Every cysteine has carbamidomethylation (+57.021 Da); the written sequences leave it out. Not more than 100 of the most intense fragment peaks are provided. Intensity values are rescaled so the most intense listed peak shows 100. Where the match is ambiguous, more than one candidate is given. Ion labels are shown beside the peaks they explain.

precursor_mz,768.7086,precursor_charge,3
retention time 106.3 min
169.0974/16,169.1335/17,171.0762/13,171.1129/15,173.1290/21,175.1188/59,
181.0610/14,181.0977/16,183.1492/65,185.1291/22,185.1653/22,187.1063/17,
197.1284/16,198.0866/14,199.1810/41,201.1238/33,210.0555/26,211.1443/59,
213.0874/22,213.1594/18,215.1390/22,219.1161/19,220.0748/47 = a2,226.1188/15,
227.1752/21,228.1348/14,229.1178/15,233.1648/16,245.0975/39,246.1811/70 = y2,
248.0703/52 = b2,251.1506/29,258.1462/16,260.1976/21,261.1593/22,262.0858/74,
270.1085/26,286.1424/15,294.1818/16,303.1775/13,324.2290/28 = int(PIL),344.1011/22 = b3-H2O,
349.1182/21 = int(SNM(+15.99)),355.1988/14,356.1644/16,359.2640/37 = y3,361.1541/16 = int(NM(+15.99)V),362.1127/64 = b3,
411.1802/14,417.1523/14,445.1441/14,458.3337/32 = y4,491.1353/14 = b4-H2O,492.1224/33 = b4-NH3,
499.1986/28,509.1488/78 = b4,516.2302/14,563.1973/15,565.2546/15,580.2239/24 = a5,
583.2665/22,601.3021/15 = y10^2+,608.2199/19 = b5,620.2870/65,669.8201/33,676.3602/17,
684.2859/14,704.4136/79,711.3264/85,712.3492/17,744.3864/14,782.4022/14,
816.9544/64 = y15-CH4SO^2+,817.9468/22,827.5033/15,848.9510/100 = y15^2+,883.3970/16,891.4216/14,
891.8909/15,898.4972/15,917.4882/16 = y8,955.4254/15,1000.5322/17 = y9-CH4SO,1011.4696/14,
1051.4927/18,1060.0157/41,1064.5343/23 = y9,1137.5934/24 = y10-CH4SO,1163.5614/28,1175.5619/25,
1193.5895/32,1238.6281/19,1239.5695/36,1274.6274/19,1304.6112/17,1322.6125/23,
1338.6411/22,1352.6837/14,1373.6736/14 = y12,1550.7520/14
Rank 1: CSNM(+15.99)VPILATHM(+15.99)NTEDVLVK (confidence 0.99)
Monoisotopic mass: 2303.0960 Da
Precursor mass error: +3.5 ppm
Cleavages seen: 11 of 19
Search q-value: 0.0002
From protein: CYtochrome P450 family (cyp-14a5, Q27531)
Residues: 359-378
Protein's organism: Caenorhabditis elegans
Order not shown by the fragments: C1-S2, P6-L8, A9-T10, N13-D16, V19-K20
Likely co-fragmented peptide: LHCTAQPM(+15.99)PDGLADDIEGGTVNARDEFK, charge 4, m/z 769.11; its peaks: 251.1506: b2, 294.1818: y2, 411.1802: b3, 583.2665: b5, 711.3264: b6, 1193.5895: y11, 1550.7520: y14

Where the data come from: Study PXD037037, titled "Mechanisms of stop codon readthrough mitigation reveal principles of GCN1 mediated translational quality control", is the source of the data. The study covers Caenorhabditis elegans and Homo sapiens. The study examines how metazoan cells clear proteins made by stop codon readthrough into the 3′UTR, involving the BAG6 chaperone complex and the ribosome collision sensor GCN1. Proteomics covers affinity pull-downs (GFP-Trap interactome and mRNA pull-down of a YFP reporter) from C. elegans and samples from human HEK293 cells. The protease used was trypsin. Run on Q Exactive HF, fragmented with HCD.